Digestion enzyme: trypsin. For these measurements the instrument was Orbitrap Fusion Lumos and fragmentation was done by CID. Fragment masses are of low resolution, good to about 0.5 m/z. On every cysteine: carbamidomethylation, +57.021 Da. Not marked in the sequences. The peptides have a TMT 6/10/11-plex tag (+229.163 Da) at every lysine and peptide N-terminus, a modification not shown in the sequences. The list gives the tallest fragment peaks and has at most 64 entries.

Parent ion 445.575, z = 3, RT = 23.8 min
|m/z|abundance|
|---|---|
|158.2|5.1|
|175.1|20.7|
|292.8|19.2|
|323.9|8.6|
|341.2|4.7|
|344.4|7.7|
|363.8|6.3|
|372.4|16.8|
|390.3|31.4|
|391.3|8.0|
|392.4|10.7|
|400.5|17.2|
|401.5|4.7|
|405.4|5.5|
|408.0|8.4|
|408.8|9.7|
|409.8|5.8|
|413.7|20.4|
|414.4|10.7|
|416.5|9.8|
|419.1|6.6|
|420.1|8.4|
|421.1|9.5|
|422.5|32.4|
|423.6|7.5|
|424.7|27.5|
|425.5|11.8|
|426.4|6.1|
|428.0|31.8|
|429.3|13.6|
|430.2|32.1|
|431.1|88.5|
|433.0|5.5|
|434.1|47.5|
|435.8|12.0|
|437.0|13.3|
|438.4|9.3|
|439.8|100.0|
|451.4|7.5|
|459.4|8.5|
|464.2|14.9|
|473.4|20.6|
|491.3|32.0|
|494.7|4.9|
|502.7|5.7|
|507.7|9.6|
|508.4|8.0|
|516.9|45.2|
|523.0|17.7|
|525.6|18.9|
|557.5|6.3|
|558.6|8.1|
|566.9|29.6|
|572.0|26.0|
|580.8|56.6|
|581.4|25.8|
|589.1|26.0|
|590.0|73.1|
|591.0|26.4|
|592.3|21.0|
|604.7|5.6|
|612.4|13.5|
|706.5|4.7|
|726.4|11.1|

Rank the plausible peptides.
RGWNTTSQR [0.99]

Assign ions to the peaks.
* 175.1 = y1
* 390.3 = y3
* 491.3 = y4
* 592.3 = y5
* 706.5 = y6
* 372.4 = b4^2
* 422.5 = b5^2
* 473.4 = b6^2
* 516.9 = b7^2
* 580.8 = b8^2
* 158.2 = y1-NH3
* 612.4 = b3-NH3
* 572.0 = b8-H2O^2
* 439.8 = parent-H2O^3
* 391.3 = y3 isotope

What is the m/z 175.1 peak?
For m/z 175.1, the assignment is y1: the last residue (R), charge 1+.